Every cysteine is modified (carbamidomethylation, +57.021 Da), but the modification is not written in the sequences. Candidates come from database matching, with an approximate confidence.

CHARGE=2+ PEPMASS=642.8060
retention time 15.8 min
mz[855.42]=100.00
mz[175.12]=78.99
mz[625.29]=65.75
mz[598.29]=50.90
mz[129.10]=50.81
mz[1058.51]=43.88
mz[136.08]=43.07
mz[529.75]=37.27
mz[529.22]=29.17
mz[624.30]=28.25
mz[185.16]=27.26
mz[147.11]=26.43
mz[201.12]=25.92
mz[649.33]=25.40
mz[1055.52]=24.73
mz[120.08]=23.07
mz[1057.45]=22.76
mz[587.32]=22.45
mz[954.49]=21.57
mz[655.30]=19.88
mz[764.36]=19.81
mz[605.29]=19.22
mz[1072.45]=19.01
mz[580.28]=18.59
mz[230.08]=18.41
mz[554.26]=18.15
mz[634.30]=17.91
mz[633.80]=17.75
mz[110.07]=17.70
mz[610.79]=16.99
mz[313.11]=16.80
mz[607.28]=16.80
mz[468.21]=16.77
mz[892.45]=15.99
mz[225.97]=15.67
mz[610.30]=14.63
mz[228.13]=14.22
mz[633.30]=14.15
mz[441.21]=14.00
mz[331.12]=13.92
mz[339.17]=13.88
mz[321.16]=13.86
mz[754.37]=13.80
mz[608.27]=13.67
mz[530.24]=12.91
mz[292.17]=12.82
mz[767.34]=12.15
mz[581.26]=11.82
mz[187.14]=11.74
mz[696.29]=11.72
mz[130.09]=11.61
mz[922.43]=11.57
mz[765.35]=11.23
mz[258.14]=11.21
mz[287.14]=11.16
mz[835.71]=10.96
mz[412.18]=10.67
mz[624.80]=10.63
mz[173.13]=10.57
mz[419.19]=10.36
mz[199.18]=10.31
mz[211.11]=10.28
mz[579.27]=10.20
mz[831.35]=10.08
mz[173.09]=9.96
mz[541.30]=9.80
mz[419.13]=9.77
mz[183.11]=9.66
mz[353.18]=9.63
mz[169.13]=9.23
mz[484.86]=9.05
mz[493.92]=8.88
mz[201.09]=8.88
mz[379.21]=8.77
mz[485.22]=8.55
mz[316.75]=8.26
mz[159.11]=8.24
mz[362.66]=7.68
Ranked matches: {"DNTVTVTSEYR": "99%"}
Calculated mass: 1283.5994 Da
Intensity explained: 28%
Bond coverage: 7 of 10
Measured neutral mass: 1283.597 Da
Fragment matches: Imm-Y 136.08, y1+ 175.12, b2+ 230.08, b3-H2O+ 313.11, y2-NH3+ 321.16, b3+ 331.12, b4-H2O+ 412.18, y4+ 554.26, precursor-H2O++ 633.80, precursor-NH3++ 634.30, y5+ 655.30, y6+ 754.37, y7+ 855.42, y8+ 954.49, y9+ 1055.52

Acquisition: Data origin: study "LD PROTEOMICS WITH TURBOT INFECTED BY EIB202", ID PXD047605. Sample source (organism): Scophthalmus maximus. Experimental condition: material: liver lipid droplets; time: 48 hours post-injection; treatment: PBS injection (control). Proteolytic enzyme: trypsin. These are HCD spectra acquired on Q Exactive HF.